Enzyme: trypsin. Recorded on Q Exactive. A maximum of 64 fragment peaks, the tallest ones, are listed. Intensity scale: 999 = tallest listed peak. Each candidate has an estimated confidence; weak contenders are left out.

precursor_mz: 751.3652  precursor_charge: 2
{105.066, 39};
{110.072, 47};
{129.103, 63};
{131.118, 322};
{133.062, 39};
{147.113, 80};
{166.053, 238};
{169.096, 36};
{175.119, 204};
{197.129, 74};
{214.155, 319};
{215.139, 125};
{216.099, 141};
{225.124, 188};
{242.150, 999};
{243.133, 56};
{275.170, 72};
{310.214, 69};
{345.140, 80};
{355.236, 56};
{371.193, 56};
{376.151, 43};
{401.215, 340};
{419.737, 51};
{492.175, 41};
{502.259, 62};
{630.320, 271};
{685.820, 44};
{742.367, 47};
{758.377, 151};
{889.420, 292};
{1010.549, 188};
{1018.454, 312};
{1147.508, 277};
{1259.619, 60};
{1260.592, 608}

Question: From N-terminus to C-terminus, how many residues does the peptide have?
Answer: Residue count: 13.

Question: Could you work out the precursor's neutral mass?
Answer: M = (m/z − 1.00728) × 2 = 1500.716 Da.

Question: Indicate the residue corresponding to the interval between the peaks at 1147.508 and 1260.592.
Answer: The separation is 113.084, consistent with leucine or isoleucine (L/I) at residue mass 113.084.

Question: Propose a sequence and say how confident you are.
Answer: IQLEEMQGATPER
Conf.: 90%

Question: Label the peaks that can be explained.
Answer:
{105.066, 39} unknown;
{110.072, 47} unknown;
{129.103, 63} unknown;
{131.118, 322} unknown;
{133.062, 39} unknown;
{147.113, 80} unknown;
{166.053, 238} unknown;
{169.096, 36} unknown;
{175.119, 204} y1;
{197.129, 74} unknown;
{214.155, 319} a2;
{215.139, 125} int(LE-CO);
{216.099, 141} unknown;
{225.124, 188} b2-NH3;
{242.150, 999} b2;
{243.133, 56} int(LE);
{275.170, 72} unknown;
{310.214, 69} unknown;
{345.140, 80} unknown;
{355.236, 56} b3;
{371.193, 56} int(QLE);
{376.151, 43} unknown;
{401.215, 340} y3;
{419.737, 51} unknown;
{492.175, 41} unknown;
{502.259, 62} y4;
{630.320, 271} y6;
{685.820, 44} y12-H2O++;
{742.367, 47} precursor-H2O++;
{758.377, 151} y7;
{889.420, 292} y8;
{1010.549, 188} unknown;
{1018.454, 312} y9;
{1147.508, 277} y10;
{1259.619, 60} unknown;
{1260.592, 608} y11